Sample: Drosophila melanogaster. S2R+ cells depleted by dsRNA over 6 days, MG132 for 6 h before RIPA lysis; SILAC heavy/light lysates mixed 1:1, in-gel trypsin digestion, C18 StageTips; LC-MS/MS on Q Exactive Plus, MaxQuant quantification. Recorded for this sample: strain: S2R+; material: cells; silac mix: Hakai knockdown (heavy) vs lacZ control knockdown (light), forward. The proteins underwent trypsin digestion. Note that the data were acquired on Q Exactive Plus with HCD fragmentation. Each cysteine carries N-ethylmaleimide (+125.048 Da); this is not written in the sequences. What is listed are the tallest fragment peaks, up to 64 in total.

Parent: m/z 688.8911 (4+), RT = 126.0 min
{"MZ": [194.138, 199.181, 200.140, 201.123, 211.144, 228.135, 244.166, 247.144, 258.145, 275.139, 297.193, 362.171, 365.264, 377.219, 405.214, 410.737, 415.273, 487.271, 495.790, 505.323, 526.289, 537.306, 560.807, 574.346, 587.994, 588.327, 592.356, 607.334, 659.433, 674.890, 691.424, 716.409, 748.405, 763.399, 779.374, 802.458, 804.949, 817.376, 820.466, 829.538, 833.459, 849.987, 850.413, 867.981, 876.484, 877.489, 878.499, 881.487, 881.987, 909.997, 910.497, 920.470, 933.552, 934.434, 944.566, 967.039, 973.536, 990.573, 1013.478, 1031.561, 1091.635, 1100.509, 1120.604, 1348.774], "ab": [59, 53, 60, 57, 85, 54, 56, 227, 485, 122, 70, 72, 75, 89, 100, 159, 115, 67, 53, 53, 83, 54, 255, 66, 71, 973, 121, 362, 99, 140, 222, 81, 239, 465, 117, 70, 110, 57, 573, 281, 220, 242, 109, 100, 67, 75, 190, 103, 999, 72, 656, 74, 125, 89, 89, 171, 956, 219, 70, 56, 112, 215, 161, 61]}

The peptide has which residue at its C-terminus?
Residue: lysine (K).

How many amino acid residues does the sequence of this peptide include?
Its length is 26 residues.

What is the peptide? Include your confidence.
TGK(+8)PLSVELGPGIM(ox)GSIFDGIQR(+10)PLK(+8) [firm, 99%]

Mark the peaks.
194.138 internal-GK(+8), 201.123 internal-LS, 211.144 internal-PL, 258.145 internal-GSI, 365.264 y3, 405.214 internal-GSIF, 410.737 b8++, 415.273 y7++, 487.271 b10-NH3++, 495.790 b10++, 505.323 b5, 526.289 internal-PLSVE, 574.346 b6-H2O, 588.327 y16+++, 592.356 b6, 607.334 y17+++, 659.433 y5, 674.890 y12++, 691.424 b7, 716.409 y13-CH4SO++, 748.405 y13++, 802.458 b8-H2O, 804.949 y14++, 820.466 b8, 829.538 y7, 833.459 y15++, 849.987 y16-CH4SO++, 878.499 y17-CH4SO++, 881.987 y16++, 910.497 y17++, 933.552 b9, 944.566 y8, 967.039 y18++, 990.573 b10, 1031.561 y19++, 1091.635 y9, 1348.774 y12

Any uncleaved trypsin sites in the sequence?
No missed sites.

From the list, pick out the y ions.
y3, y5, y7, y8, y9, y12, y13, y14, y15, y16, y17, y18 and y19.